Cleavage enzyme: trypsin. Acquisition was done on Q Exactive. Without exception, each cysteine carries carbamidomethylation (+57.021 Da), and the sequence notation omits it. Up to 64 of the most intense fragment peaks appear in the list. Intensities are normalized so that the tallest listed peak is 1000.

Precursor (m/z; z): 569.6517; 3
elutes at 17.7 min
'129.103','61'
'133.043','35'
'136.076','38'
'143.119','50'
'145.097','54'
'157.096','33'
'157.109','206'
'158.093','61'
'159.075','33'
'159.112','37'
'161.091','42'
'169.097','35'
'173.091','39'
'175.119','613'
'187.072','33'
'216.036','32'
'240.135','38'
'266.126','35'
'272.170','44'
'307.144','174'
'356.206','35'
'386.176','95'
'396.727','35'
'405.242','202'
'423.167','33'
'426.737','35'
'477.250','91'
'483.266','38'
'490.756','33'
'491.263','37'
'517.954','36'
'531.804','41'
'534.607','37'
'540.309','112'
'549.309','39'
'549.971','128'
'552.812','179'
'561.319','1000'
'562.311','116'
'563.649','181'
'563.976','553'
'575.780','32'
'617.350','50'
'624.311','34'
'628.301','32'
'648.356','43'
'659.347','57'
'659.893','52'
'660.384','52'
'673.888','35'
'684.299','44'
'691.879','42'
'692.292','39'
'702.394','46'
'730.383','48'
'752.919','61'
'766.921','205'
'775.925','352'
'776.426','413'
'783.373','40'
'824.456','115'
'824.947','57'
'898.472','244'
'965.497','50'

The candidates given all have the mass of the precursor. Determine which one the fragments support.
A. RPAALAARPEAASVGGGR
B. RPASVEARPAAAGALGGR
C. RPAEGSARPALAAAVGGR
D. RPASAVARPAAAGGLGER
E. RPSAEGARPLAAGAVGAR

Answer: D
The matched b and y ions number 5 for A, 5 for B, 4 for C, 13 for D and 4 for E.

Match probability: 99%
Marked peaks:
m/z 175.119: y1
m/z 563.976: parent-NH3+++
m/z 776.426: y17++ 13C
m/z 775.925: y17++
m/z 898.472: y10
m/z 157.109: y1-H2O
m/z 766.921: b17++
m/z 405.242: b8++
m/z 563.649: parent-H2O+++
m/z 158.093: y1-NH3
m/z 659.347: y7
m/z 617.350: b14++
m/z 730.383: y8
m/z 702.394: b16++
m/z 648.356: y14++
m/z 691.879: y15++
m/z 240.135: internal PAA
m/z 483.266: b5
m/z 396.727: b8-NH3++
m/z 673.888: b15++
m/z 169.097: internal PA
m/z 159.075: internal AS
m/z 187.072: internal GE